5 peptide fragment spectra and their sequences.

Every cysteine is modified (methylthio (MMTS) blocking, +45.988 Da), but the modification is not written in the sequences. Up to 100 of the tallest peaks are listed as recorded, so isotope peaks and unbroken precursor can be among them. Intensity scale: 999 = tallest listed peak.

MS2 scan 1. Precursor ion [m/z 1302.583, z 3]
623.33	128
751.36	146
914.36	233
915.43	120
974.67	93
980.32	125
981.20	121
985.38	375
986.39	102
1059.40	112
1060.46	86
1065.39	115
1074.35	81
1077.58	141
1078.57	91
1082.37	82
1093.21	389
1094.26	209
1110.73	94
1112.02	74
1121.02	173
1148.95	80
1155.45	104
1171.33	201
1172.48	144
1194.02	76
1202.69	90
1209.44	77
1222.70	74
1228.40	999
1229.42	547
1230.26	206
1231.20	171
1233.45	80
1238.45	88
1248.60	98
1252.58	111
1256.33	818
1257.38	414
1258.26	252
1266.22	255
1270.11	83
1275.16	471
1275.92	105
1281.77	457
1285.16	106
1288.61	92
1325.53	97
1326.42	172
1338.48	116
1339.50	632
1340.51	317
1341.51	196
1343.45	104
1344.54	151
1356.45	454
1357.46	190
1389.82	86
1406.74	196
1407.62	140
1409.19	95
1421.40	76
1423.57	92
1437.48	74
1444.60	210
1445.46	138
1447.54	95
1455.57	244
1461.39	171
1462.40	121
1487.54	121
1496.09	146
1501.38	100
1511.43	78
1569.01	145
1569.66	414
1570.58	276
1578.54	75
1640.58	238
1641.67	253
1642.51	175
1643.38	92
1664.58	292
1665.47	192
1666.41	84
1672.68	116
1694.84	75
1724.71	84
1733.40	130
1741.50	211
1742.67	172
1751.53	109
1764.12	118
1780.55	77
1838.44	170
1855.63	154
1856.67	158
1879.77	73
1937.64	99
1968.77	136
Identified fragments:
- 623.33: y5
- 751.36: y6 or b13²⁺
- 914.36: y7
- 915.43: y7 M+1
- 980.32: b8
- 985.38: y8
- 986.39: y8 M+1
- 1077.58: y20²⁺
- 1082.37: b19²⁺
- 1093.21: b9
- 1094.26: b9 M+1
- 1112.02: y21-H2O²⁺
- 1121.02: y21²⁺
- 1171.33: y10
- 1172.48: y10 M+1
- 1202.69: y22²⁺
- 1228.40: y11
- 1229.42: y11 M+1
- 1238.45: b10-H2O
- 1256.33: b10
- 1257.38: b10 M+1
- 1275.16: b23²⁺
- 1281.77: y24²⁺
- 1325.53: y25²⁺ or b11-H2O
- 1326.42: b11-NH3
- 1338.48: y12-H2O
- 1339.50: b24²⁺ or y12-NH3
- 1343.45: b11
- 1356.45: y12
- 1357.46: y12 M+1
- 1406.74: y26²⁺
- 1437.48: y13-H2O
- 1444.60: b12
- 1445.46: b12 M+1
- 1455.57: y13
- 1496.09: b28²⁺
- 1501.38: b13
- 1569.66: y14
- 1570.58: y14 M+1
- 1640.58: y15
- 1664.58: b14
- 1665.47: b14 M+1
- 1694.84: y31²⁺
- 1741.50: y16
- 1742.67: y16 M+1
- 1751.53: b15
- 1855.63: y17
- 1856.67: y17 M+1
- 1879.77: b34²⁺
- 1968.77: y18
Best hit: YSEHGENYLYSTGYSGQLNTANVQGGEAYQNYAQK with an M+1 precursor
Probability: 99%
Lower-ranked matches: none found
Backbone bonds with an ion: 22 of 34 | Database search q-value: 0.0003

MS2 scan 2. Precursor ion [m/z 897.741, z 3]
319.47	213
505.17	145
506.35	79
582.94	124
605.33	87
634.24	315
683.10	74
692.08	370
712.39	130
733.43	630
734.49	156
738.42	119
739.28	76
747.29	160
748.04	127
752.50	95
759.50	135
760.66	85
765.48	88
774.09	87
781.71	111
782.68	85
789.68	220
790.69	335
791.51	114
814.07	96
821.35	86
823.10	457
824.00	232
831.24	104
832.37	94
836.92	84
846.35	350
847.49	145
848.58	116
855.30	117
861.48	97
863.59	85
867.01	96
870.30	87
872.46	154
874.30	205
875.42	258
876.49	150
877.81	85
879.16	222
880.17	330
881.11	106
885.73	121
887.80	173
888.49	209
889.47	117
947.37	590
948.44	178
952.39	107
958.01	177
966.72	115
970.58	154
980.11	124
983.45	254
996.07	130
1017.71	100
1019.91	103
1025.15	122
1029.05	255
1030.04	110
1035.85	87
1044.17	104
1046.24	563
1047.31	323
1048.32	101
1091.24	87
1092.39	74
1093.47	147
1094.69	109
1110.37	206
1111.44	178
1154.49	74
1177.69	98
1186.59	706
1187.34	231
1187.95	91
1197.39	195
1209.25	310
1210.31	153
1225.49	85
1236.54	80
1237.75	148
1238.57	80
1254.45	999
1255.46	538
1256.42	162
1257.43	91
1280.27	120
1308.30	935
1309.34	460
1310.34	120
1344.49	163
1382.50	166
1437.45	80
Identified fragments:
- 505.17: y5
- 605.33: b10²⁺
- 634.24: y6
- 692.08: y13²⁺
- 733.43: y7
- 734.49: y7 M+1
- 747.29: b13²⁺
- 790.69: b14²⁺
- 823.10: y15²⁺
- 846.35: y8
- 847.49: y8 M+1
- 872.46: b15²⁺
- 874.30: b7
- 880.17: y16²⁺
- 947.37: y9
- 948.44: y9 M+1
- 966.72: y18²⁺
- 1029.05: b18²⁺
- 1046.24: b9
- 1047.31: b9 M+1
- 1093.47: b19²⁺ or y10-NH3
- 1110.37: y10
- 1111.44: y10 M+1
- 1186.59: b21²⁺
- 1197.39: y11
- 1209.25: b10
- 1210.31: b10 M+1
- 1236.54: y12-H2O
- 1254.45: y12
- 1255.46: y12 M+1
- 1308.30: b11
- 1309.34: b11 M+1
- 1382.50: y13
Best hit: SQEEERDGDYVKGSYTLVEADGSR with an M+1 precursor
Probability: 99%
Lower-ranked matches: none found
Backbone bonds with an ion: 15 of 23 | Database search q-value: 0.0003

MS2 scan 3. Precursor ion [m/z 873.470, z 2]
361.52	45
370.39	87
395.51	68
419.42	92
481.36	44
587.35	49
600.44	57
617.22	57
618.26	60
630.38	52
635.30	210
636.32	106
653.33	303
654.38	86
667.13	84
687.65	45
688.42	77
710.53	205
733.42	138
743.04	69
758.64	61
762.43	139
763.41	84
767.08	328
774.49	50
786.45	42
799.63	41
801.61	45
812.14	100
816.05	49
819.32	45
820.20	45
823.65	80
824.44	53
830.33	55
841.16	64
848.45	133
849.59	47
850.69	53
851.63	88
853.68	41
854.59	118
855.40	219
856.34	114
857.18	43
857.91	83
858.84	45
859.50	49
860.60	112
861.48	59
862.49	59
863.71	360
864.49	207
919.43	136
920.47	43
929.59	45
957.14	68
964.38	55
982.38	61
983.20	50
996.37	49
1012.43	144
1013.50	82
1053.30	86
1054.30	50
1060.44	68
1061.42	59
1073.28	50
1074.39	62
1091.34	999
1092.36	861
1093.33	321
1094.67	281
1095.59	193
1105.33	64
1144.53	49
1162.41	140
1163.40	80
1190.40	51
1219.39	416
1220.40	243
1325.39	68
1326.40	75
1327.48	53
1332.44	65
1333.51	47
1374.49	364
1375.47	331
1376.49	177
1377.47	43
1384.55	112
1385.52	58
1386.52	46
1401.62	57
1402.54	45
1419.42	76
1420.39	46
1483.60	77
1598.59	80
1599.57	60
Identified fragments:
- 635.30: b12²⁺
- 667.13: y12²⁺
- 710.53: y13²⁺
- 733.42: y6
- 767.08: y14²⁺
- 823.65: y15²⁺
- 830.33: y7-H2O
- 848.45: y7
- 849.59: y7 M+1
- 863.71: prec-H2O²⁺
- 919.43: y8
- 920.47: y8 M+1
- 1012.43: b10
- 1013.50: b10 M+1
- 1105.33: y9
- 1144.53: y10-H2O
- 1162.41: y10
- 1163.40: y10 M+1
- 1219.39: y11
- 1220.40: y11 M+1
- 1332.44: y12
- 1333.51: y12 M+1
- 1384.55: b13
- 1385.52: b13 M+1
- 1401.62: y13-H2O
- 1483.60: b14
- 1598.59: b15
- 1599.57: b15 M+1
Best hit: VLLSIGGWADKEDVDK with an M+1 precursor
Probability: 90%
Lower-ranked matches: none found
Backbone bonds with an ion: 14 of 15 | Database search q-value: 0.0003

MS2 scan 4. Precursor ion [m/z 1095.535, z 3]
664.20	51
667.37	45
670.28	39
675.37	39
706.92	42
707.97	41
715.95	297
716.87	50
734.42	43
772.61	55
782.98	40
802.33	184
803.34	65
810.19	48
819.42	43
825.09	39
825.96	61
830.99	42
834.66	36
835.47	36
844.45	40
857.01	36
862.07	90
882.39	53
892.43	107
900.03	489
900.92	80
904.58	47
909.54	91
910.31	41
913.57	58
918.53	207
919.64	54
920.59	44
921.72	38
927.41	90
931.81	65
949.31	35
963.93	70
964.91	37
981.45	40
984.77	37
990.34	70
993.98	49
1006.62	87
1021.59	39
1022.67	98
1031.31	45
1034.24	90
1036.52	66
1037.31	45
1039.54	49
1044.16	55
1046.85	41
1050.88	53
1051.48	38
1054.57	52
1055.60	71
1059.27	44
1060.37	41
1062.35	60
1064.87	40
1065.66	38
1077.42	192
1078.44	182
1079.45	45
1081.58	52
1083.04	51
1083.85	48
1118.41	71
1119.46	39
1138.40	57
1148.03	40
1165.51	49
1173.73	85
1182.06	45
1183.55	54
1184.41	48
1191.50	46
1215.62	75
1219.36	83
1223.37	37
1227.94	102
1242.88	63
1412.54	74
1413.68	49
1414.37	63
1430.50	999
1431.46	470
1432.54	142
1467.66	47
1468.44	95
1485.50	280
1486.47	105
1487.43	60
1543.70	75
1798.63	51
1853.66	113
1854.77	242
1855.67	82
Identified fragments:
- 715.95: y16²⁺
- 802.33: y9
- 803.34: y9 M+1
- 882.39: b9
- 900.03: y20²⁺
- 918.53: b19-H2O²⁺
- 927.41: b19²⁺
- 963.93: y21²⁺
- 990.34: y11
- 1050.88: y23²⁺
- 1118.41: y13
- 1119.46: y13 M+1
- 1183.55: b12
- 1184.41: b12 M+1
- 1219.36: y14
- 1412.54: y16-H2O
- 1413.68: y16-H2O M+1
- 1430.50: y16
- 1431.46: y16 M+1
- 1468.44: b15-NH3
- 1485.50: b15
- 1486.47: b15 M+1
- 1543.70: y17
- 1798.63: y20
- 1853.66: b19
Best hit: IAASNHSSNTISSSQPASIPNTGASTPNSGAGATK with an M+1 precursor
Probability: 85%
Lower-ranked matches: none found
Backbone bonds with an ion: 10 of 34 | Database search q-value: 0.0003

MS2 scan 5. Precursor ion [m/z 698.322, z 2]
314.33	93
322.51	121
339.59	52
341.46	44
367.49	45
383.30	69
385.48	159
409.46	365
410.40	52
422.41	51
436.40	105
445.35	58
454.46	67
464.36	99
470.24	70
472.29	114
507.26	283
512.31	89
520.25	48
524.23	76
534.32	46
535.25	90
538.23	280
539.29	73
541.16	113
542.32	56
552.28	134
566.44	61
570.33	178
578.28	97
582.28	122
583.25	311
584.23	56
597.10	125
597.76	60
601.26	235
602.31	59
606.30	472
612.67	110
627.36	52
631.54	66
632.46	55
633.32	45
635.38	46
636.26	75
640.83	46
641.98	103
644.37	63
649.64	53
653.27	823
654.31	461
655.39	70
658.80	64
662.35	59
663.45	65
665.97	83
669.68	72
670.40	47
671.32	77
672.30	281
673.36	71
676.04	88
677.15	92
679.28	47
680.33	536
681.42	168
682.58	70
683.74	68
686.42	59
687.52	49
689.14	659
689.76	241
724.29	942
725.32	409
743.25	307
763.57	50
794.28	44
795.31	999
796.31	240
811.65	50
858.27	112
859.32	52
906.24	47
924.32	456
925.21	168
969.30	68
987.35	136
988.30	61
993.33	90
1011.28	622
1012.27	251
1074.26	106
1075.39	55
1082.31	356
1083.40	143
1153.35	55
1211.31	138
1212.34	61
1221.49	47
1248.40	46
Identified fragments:
- 472.29: b5
- 520.25: y4-H2O
- 538.23: y4
- 539.29: y4 M+1
- 583.25: b6-H2O
- 601.26: b6
- 602.31: b6 M+1
- 606.30: y11²⁺
- 636.26: y5-NH3
- 641.98: y12²⁺
- 653.27: y5
- 654.31: y5 M+1
- 672.30: b7
- 673.36: b7 M+1
- 689.14: prec-H2O²⁺
- 724.29: y6
- 725.32: y6 M+1
- 743.25: b8
- 795.31: y7
- 796.31: y7 M+1
- 858.27: b9
- 859.32: b9 M+1
- 924.32: y8
- 925.21: y8 M+1
- 969.30: b10-H2O
- 987.35: b10
- 988.30: b10 M+1
- 1011.28: y9
- 1012.27: y9 M+1
- 1082.31: y10
- 1083.40: y10 M+1
- 1221.49: b12
Best hit: LAEASQ(+0.98)AADESFR
Probability: 99%
Lower-ranked matches: none found
Backbone bonds with an ion: 11 of 12 | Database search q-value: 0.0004

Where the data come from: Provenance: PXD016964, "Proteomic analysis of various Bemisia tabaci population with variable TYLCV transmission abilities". The sample under study is from Bemisia tabaci. Whole-body proteomes of nine laboratory-reared whitefly populations from two cryptic species (MEAM1 and MED) differing in their ability to transmit Tomato yellow leaf curl virus were compared. The aim was to find insect and bacterial symbiont proteins associated with efficient virus transmission, with three biological and three technical replicates per population. The sample: material: whole adult insects; medium: cotton seedlings. Protease for the digest: trypsin. Data were collected on LTQ Orbitrap Velos. The fragment scans are low resolution (about ±0.5 m/z).